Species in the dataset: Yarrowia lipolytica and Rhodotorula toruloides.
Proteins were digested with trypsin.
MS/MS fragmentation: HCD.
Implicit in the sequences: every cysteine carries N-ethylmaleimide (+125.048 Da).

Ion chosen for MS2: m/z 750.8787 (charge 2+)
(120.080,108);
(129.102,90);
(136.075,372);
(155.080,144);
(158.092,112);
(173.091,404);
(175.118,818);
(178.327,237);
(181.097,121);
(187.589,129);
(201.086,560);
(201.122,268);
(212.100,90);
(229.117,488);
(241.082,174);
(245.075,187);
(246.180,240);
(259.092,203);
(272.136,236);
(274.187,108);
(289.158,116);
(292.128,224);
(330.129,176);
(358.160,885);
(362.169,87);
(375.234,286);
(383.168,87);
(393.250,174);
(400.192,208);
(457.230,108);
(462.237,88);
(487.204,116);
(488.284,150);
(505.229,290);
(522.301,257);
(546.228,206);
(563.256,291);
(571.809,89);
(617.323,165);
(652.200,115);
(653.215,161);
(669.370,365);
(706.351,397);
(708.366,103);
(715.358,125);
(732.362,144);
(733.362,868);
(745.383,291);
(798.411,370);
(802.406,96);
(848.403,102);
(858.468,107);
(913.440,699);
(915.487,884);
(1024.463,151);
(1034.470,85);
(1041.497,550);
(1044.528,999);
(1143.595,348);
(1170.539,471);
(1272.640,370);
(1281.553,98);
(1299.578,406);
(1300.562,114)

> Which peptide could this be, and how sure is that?
VEEVEGLQEAIER, probability 99%

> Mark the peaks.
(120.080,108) [unknown];
(129.102,90) [unknown];
(136.075,372) [unknown];
(155.080,144) [unknown];
(158.092,112) [y1-NH3];
(173.091,404) [unknown];
(175.118,818) [y1];
(178.327,237) [unknown];
(181.097,121) [unknown];
(187.589,129) [unknown];
(201.086,560) [unknown];
(201.122,268) [a2];
(212.100,90) [unknown];
(229.117,488) [b2];
(241.082,174) [unknown];
(245.075,187) [unknown];
(246.180,240) [unknown];
(259.092,203) [unknown];
(272.136,236) [unknown];
(274.187,108) [unknown];
(289.158,116) [unknown];
(292.128,224) [unknown];
(330.129,176) [unknown];
(358.160,885) [b3];
(362.169,87) [unknown];
(375.234,286) [unknown];
(383.168,87) [unknown];
(393.250,174) [unknown];
(400.192,208) [unknown];
(457.230,108) [b4];
(462.237,88) [unknown];
(487.204,116) [EEVE internal];
(488.284,150) [y4];
(505.229,290) [unknown];
(522.301,257) [unknown];
(546.228,206) [unknown];
(563.256,291) [unknown];
(571.809,89) [unknown];
(617.323,165) [y5];
(652.200,115) [unknown];
(653.215,161) [unknown];
(669.370,365) [unknown];
(706.351,397) [unknown];
(708.366,103) [unknown];
(715.358,125) [unknown];
(732.362,144) [unknown];
(733.362,868) [unknown];
(745.383,291) [y6];
(798.411,370) [unknown];
(802.406,96) [unknown];
(848.403,102) [unknown];
(858.468,107) [y7];
(913.440,699) [unknown];
(915.487,884) [y8];
(1024.463,151) [unknown];
(1034.470,85) [unknown];
(1041.497,550) [unknown];
(1044.528,999) [y9];
(1143.595,348) [y10];
(1170.539,471) [unknown];
(1272.640,370) [y11];
(1281.553,98) [unknown];
(1299.578,406) [unknown];
(1300.562,114) [unknown]

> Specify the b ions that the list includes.
b2, b3 and b4.

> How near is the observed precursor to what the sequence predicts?
We calculate m/z 750.8807, so the error is -2.6 ppm.

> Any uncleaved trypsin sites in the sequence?
Zero missed sites.

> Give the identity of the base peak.
m/z 1044.528 = y9; the last 9 residues (EGLQEAIER), charge 1+.